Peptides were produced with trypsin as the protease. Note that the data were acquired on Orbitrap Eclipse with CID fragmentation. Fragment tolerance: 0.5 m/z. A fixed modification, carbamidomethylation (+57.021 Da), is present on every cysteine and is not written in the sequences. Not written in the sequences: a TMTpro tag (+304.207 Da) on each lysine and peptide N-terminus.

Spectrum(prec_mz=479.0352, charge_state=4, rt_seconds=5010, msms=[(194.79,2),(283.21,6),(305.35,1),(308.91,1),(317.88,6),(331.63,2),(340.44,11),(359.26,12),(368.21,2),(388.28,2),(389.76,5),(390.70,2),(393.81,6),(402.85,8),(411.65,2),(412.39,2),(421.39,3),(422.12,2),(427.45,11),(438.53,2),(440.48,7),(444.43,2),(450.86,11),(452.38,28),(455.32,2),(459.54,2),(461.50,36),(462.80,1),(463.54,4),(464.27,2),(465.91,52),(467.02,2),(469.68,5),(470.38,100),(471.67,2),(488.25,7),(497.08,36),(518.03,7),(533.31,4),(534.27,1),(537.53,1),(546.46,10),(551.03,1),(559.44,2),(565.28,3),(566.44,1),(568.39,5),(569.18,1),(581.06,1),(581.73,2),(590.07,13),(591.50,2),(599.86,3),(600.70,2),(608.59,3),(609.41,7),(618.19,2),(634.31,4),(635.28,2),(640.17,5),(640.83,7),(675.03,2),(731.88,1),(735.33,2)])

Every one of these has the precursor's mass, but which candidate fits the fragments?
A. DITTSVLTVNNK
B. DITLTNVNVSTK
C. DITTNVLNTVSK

(A)

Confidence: very high
Labelled peaks: 340.44 y3^2+; 452.38 b6-H2O^2+; 461.50 b6^2+; 497.08 y6^2+; 533.31 b2; 534.27 b2 13C; 546.46 y7^2+; 565.28 y2; 566.44 y2 13C; 590.07 y8^2+; 634.31 b3; 635.28 b3 13C